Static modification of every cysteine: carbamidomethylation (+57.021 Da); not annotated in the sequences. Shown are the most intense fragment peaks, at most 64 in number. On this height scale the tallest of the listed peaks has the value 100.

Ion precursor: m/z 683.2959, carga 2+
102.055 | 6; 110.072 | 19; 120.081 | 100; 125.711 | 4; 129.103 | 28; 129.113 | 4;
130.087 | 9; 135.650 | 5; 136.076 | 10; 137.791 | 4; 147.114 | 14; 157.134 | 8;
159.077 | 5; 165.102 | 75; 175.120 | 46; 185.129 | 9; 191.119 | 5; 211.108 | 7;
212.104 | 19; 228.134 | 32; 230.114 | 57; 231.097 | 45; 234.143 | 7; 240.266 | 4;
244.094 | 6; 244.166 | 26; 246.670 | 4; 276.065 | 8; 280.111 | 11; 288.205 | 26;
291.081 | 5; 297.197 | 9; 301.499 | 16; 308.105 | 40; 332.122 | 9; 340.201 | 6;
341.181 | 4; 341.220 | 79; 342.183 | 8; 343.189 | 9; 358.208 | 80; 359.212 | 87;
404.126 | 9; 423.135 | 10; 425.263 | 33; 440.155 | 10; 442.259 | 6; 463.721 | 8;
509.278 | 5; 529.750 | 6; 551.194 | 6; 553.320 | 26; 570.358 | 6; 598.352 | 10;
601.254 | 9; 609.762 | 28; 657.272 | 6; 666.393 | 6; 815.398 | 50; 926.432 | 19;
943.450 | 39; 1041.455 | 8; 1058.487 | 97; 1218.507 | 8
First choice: FCDQMMQHLR, probability 99%
Molecular formula: C56H88N18O16S3 | Calculated monoisotopic mass: 1364.5788 Da | Precursor error: -1.1 ppm | Explained intensity: 45% | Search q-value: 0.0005 | Residues the ladder does not order: none
Matched peaks:
102.055 | 6 "n/a"; 110.072 | 19 "imm. H"; 120.081 | 100 "imm. F"; 125.711 | 4 "n/a"; 129.103 | 28 "n/a"; 129.113 | 4 "imm. R";
130.087 | 9 "n/a"; 135.650 | 5 "n/a"; 136.076 | 10 "n/a"; 137.791 | 4 "n/a"; 147.114 | 14 "n/a"; 157.134 | 8 "n/a";
159.077 | 5 "n/a"; 165.102 | 75 "n/a"; 175.120 | 46 "y1"; 185.129 | 9 "n/a"; 191.119 | 5 "n/a"; 211.108 | 7 "n/a";
212.104 | 19 "n/a"; 228.134 | 32 "n/a"; 230.114 | 57 "n/a"; 231.097 | 45 "n/a"; 234.143 | 7 "n/a"; 240.266 | 4 "n/a";
244.094 | 6 "internal DQ"; 244.166 | 26 "n/a"; 246.670 | 4 "n/a"; 276.065 | 8 "internal CD"; 280.111 | 11 "a2"; 288.205 | 26 "y2";
291.081 | 5 "n/a"; 297.197 | 9 "n/a"; 301.499 | 16 "n/a"; 308.105 | 40 "b2"; 332.122 | 9 "n/a"; 340.201 | 6 "n/a";
341.181 | 4 "n/a"; 341.220 | 79 "n/a"; 342.183 | 8 "n/a"; 343.189 | 9 "n/a"; 358.208 | 80 "n/a"; 359.212 | 87 "n/a";
404.126 | 9 "internal CDQ"; 423.135 | 10 "b3"; 425.263 | 33 "y3"; 440.155 | 10 "n/a"; 442.259 | 6 "n/a"; 463.721 | 8 "y7-NH3^2+";
509.278 | 5 "n/a"; 529.750 | 6 "y8^2+"; 551.194 | 6 "b4"; 553.320 | 26 "y4"; 570.358 | 6 "n/a"; 598.352 | 10 "n/a";
601.254 | 9 "y9-NH3^2+"; 609.762 | 28 "y9^2+"; 657.272 | 6 "n/a"; 666.393 | 6 "n/a"; 815.398 | 50 "y6"; 926.432 | 19 "y7-NH3";
943.450 | 39 "y7"; 1041.455 | 8 "y8-NH3"; 1058.487 | 97 "y8"; 1218.507 | 8 "y9"

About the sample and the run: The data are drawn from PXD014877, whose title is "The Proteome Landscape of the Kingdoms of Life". Automated in-StageTip (PreOmics iST) lysis, reduction and alkylation at 95 °C, trypsin/LysC digestion; eukaryotic peptides fractionated into 8 high-pH reversed-phase fractions; nanoLC on uPAC micropillar columns, label-free DDA on Q Exactive HF-X. Conditions of this sample: organism: Gallus gallus; fraction: high-pH fraction 7. The protease here was trypsin. Ions fragmented via HCD.